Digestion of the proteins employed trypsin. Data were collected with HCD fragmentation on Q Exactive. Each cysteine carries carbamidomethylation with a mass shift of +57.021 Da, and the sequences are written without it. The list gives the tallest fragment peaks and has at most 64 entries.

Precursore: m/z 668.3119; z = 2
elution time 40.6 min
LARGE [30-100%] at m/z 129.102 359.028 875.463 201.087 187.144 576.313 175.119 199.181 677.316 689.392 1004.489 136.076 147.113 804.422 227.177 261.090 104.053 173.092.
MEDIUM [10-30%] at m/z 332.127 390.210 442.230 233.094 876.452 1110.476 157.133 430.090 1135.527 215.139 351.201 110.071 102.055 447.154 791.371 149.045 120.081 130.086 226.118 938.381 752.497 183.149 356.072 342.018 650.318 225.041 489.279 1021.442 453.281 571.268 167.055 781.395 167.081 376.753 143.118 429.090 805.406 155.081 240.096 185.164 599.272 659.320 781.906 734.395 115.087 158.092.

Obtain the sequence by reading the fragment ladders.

The neutral mass of the precursor (m/z 668.3119, 2+) is 1334.609 Da.

Stepping through the y ions from the C-terminus, beginning from water plus a proton (19.018):
y1 175.119: +156.101 = R
y 390.210: +215.091 = maybe N + T, or Q + S; order not shown
y 489.279: +99.069 = V
y 576.313: +87.034 = S
y 689.392: +113.079 = L/I
y 804.422: +115.030 = D
y 875.463: +71.041 = A
y 1004.489: +129.026 = E
y 1135.527: +131.038 = M
Between the last y ion and the whole peptide (MH+): 200.09 = maybe A + E; order not shown

The b series goes from the N-terminus, and its starting value is a proton (1.007):
b2 201.087: +200.080 = maybe A + E; order not shown
b3 332.127: +131.040 = M

That gives [gap 200.080]MEADLSV[gap 215.091]R; these steps do not settle the rest. L stands for leucine or isoleucine, which have the same mass.

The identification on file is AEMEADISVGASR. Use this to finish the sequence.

AE weighs 200.080, for the gap of 200.080.
GAS weighs 215.091, for the gap of 215.091.
The whole peptide comes to 1334.614 Da, against 1334.609 measured.

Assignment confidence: firm
Peak labels: 102.06 -> E immonium, 104.05 -> M immonium, 158.09 -> y(1)-NH3, 173.09 -> a(2), 175.12 -> y(1), 201.09 -> b(2), 332.13 -> b(3), 390.21 -> y(4), 447.15 -> internal MEAD, 489.28 -> y(5), 576.31 -> y(6), 659.32 -> precursor-H2O++, 689.39 -> y(7), 804.42 -> y(8), 875.46 -> y(9), 1004.49 -> y(10), 1135.53 -> y(11)